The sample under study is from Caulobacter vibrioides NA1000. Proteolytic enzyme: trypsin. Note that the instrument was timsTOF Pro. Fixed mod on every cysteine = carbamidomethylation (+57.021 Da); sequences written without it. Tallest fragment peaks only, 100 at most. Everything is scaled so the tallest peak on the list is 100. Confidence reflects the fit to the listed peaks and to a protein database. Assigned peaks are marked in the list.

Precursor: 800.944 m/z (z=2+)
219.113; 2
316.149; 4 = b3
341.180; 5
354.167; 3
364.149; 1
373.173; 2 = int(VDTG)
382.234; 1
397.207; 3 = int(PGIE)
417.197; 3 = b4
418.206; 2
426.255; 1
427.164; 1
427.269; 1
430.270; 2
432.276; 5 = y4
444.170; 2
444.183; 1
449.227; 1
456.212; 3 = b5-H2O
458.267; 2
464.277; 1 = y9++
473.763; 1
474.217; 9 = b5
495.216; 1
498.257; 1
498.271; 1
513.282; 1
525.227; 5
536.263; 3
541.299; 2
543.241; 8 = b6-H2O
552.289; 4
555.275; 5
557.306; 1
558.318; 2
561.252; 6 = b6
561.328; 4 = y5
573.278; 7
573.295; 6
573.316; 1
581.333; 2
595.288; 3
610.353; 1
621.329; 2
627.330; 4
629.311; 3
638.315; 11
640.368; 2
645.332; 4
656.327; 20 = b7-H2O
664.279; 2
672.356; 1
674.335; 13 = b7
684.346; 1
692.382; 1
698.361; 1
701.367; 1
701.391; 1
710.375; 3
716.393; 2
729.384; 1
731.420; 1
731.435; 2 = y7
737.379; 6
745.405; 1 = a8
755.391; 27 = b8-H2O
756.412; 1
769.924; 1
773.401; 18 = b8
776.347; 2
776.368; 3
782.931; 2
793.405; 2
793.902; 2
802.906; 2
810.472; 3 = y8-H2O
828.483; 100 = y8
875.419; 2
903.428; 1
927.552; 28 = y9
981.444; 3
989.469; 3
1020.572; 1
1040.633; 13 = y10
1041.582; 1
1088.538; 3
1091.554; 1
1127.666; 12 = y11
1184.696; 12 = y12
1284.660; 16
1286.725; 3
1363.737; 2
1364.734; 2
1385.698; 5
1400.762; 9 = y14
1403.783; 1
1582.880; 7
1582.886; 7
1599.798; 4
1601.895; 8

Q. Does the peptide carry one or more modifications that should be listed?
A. No.

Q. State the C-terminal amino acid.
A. Lysine, written K.

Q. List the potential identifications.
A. TVDTGSLVPGIELATK 99%